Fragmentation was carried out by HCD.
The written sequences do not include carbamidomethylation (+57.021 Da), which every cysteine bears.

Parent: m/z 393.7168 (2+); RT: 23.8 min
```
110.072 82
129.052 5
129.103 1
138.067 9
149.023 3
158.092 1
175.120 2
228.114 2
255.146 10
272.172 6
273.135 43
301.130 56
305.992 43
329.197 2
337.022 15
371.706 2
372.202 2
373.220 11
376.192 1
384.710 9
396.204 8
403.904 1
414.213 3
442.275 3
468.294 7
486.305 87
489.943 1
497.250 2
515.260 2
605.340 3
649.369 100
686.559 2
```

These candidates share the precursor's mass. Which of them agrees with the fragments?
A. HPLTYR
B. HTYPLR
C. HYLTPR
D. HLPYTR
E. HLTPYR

The answer is C. Matched fragment ions of the b and y series: 2 for A, 2 for B, 8 for C, 2 for D and 2 for E.

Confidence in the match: near certain
Matched peaks:
175.120 y1
272.172 y2
373.220 y3
486.305 y4
649.369 y5
301.130 b2
414.213 b3
515.260 b4
158.092 y1-NH3
255.146 y2-NH3
468.294 y4-H2O
396.204 b3-H2O
497.250 b4-H2O
273.135 a2
384.710 p-H2O 2+
110.072 H immonium